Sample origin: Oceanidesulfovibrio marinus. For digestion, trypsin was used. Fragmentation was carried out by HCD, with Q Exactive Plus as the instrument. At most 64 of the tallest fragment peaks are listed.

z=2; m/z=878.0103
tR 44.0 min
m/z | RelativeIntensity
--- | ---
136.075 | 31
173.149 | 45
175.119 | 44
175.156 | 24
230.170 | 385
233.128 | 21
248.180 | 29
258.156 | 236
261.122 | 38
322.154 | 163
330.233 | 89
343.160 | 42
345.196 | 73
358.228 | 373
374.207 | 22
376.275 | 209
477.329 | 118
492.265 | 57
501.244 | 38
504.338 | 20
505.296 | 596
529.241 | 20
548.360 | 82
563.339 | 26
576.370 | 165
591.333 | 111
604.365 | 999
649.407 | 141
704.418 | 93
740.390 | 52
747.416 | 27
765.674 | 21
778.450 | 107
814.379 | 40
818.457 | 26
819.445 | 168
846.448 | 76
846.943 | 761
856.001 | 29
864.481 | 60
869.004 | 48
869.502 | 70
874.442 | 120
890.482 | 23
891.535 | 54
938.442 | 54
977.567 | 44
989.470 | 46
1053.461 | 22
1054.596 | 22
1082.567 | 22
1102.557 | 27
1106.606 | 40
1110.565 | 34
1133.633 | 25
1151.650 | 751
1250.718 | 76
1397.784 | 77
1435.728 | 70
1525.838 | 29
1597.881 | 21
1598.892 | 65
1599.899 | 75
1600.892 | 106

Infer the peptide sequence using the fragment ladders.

The precursor ion at m/z 878.0103 carries charge 2+, so its neutral mass is 1754.006 Da.

y series, read from the C-terminus, starting from water plus a proton (19.018):
y1 376.275: +357.257 = K(+229.16)
y3 548.360: +172.085 = a gap, perhaps A + T
y4 649.407: +101.047 = T
y5 778.450: +129.043 = E
y6 891.535: +113.085 = L/I
y7 1054.596: +163.061 = Y
y8 1151.650: +97.054 = P
y9 1250.718: +99.068 = V
y10 1397.784: +147.066 = F
Spacing between the final y ion and MH+: 357.23 = Q with the terminal +229.16

Beginning at a proton (1.007), read the b ions from the N-terminus:
b1 358.228: +357.221 = Q with the terminal +229.16
b2 505.296: +147.068 = F
b3 604.365: +99.069 = V
b5 864.481: +260.116 = a gap, perhaps L/I + M(+15.99), or P + Y
b6 977.567: +113.086 = L/I
b7 1106.606: +129.039 = E

So far the sequence reads [TMT6plex]-QFVPYLET[172.085 Da]K[TMT6plex], with masses in place of the unread parts. Read L as L or I.

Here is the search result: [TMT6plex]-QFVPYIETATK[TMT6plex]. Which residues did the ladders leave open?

172.085: AT, 172.085 by calculation
Its calculated mass is 1754.002 Da, and the precursor gives 1754.006.

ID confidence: very high
Marked peaks: b3 (604.37), y8 (1151.65), b2 (505.30), intact tag (230.17), b1 (358.23), y1 (376.28), a3 (576.37), y4 (649.41), y5 (778.45), a1 (330.23), y3 (548.36), y10 (1397.78), y9 (1250.72), p-H2O^2+ 13C (869.50), b5 (864.48), y6 (891.54), p-H2O^2+ (869.00), b6 (977.57), b7 (1106.61), internal-PY (261.12), imm(Y) (136.08), y8-H2O (1133.63), internal-PYI (374.21), y7 (1054.60), internal-PY-CO (233.13)